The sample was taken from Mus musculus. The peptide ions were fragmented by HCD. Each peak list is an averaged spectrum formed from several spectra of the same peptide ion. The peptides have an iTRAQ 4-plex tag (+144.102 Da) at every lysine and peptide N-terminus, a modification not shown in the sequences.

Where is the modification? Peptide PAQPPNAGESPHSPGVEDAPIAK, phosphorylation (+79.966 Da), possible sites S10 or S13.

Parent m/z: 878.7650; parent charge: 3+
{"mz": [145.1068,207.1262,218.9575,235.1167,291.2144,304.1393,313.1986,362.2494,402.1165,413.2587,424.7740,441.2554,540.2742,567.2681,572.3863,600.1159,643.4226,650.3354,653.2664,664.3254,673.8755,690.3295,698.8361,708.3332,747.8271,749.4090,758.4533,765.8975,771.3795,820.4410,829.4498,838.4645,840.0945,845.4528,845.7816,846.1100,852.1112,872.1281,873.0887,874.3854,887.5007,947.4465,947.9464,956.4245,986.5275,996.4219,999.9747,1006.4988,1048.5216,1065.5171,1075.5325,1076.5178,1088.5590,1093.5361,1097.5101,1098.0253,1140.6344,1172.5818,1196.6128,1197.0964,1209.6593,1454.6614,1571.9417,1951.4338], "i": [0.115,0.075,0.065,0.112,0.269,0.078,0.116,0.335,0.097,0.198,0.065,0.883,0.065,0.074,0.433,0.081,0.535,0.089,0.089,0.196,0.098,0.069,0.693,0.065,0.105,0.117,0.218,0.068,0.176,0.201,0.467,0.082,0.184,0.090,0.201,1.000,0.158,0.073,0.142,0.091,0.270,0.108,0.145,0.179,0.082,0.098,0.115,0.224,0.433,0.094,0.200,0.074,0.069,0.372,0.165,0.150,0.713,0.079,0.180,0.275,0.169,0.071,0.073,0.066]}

It is on S13, making the peptide PAQPPNAGESPHS(ph)PGVEDAPIAK. S13 accounts for b12++ at 664.3254, y13++ at 771.3795 and b10 at 1093.5361, which S10 cannot do.

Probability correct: 0.99
Marked peaks: 145.1068 [whole tag] | 207.1262 [int. PH-CO] | 235.1167 [int. PH] | 291.2144 [y1] | 313.1986 [b2] | 362.2494 [y2] | 402.1165 [int. PHS(ph)] | 413.2587 [a3] | 441.2554 [b3] | 572.3863 [y4] | 643.4226 [y5] | 664.3254 [b12++] | 673.8755 [y12-H3PO4++] | 698.8361 [b13-H3PO4++] | 747.8271 [b13++] | 749.4090 [b6] | 758.4533 [y6] | 765.8975 [y14-H3PO4++] | 771.3795 [y13++] | 820.4410 [b7] | 846.1100 [p-H3PO4+++] | 873.0887 [p-NH3+++] | 874.3854 [b16++] | 887.5007 [y7] | 947.4465 [b18-H3PO4++] | 947.9464 [b18-H3PO4++ isotope] | 996.4219 [b18++] | 1006.4988 [b9] | 1048.5216 [y20-H3PO4++] | 1075.5325 [b10-H2O] | 1076.5178 [b10-NH3] | 1093.5361 [b10] | 1097.5101 [y20++] | 1098.0253 [y20++ isotope] | 1140.6344 [y10] | 1209.6593 [y11-H3PO4]